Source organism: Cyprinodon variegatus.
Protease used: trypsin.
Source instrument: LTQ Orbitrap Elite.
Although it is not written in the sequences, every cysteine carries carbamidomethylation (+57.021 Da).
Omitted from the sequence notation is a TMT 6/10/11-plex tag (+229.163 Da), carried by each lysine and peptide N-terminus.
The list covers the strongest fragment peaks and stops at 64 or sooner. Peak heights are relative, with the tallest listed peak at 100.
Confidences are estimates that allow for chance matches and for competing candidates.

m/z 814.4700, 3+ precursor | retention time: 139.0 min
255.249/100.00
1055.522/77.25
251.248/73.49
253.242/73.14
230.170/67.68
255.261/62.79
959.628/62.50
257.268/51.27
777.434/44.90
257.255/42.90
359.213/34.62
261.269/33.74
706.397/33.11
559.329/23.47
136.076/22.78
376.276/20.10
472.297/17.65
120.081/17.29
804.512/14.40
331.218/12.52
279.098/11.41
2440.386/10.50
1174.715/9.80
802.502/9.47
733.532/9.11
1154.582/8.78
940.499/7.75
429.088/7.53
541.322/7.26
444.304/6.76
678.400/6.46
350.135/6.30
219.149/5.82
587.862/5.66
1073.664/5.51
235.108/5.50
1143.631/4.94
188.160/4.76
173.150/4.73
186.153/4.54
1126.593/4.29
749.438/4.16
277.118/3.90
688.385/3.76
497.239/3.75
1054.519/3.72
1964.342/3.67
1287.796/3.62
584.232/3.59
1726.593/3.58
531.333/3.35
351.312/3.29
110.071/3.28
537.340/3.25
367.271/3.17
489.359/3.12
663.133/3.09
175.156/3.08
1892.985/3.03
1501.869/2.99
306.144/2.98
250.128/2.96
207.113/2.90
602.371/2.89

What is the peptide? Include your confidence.
  EISFAYDVLTNPEKK (99%)

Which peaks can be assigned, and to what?
m/z 1055.522: b(7)
m/z 230.170: whole tag
m/z 959.628: y(4)
m/z 777.434: b(5)
m/z 359.213: b(1)
m/z 706.397: b(4)
m/z 559.329: b(3)
m/z 136.076: imm(Y)
m/z 376.276: y(1)
m/z 472.297: b(2)
m/z 120.081: imm(F)
m/z 331.218: a(1)
m/z 279.098: internal YD
m/z 1174.715: y(6)
m/z 733.532: y(2)
m/z 940.499: b(6)
m/z 541.322: b(3)-18
m/z 444.304: a(2)
m/z 678.400: a(4)
m/z 350.135: internal AYD
m/z 587.862: y(6)^2
m/z 1073.664: y(5)
m/z 235.108: internal SF
m/z 749.438: a(5)
m/z 688.385: b(4)-18
m/z 1287.796: y(7)
m/z 531.333: a(3)
m/z 537.340: y(5)^2
m/z 367.271: y(2)^2
m/z 306.144: internal SFA
m/z 207.113: internal SF-28

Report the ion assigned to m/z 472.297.
m/z 472.297 = b(2); the first 2 residues (EI), charge 1+.

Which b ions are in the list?
b1, b2, b3, b4, b5, b6 and b7.